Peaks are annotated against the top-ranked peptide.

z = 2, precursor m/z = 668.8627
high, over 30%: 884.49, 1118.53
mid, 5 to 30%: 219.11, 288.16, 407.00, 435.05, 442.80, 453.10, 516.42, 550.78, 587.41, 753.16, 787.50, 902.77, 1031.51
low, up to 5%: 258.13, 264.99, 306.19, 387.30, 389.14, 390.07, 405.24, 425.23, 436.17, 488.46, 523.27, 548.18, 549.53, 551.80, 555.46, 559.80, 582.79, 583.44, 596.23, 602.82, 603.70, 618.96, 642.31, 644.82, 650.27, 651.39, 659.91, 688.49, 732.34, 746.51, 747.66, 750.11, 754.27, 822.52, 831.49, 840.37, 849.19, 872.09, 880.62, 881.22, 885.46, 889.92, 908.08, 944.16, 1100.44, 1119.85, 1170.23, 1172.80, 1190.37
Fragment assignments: [(488.46, "y4"), (587.41, "y5"), (787.50, "y7"), (884.49, "y8"), (442.80, "y8(2+)"), (1031.51, "y9"), (516.42, "y9(2+)"), (1118.53, "y10"), (559.80, "y10(2+)"), (219.11, "b2"), (306.19, "b3"), (453.10, "b4"), (550.78, "y10-H2O(2+)"), (288.16, "b3-H2O"), (435.05, "b4-H2O"), (436.17, "b4-H2O 13C"), (885.46, "y8 13C")]
Call: SMSFPSIVDLLK - 0.99
Modified residues: none
Calculated mass: 1335.7108 Da
Precursor error: +0.0 ppm
Intensity explained: 73%
Bonds covered: 6 of 11
Stretches of unproven order: S1-M2, S6-I7, D9-K12

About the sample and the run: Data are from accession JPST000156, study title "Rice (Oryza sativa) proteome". The biological material was derived from Oryza sativa. Shotgun proteogenomics of undifferentiated cultured rice cells to build a proteome database that maps peptides to the rice genome and finds novel gene features. Tryptic digests were analysed unfractionated or after strong cation exchange or isoelectric focusing fractionation. Sample conditions: material: undifferentiated cultured cells; extract: tryptic digest. The proteins underwent trypsin digestion. Mass spectrometer used: LTQ Orbitrap. Expect fragment mass errors of up to 0.5 m/z.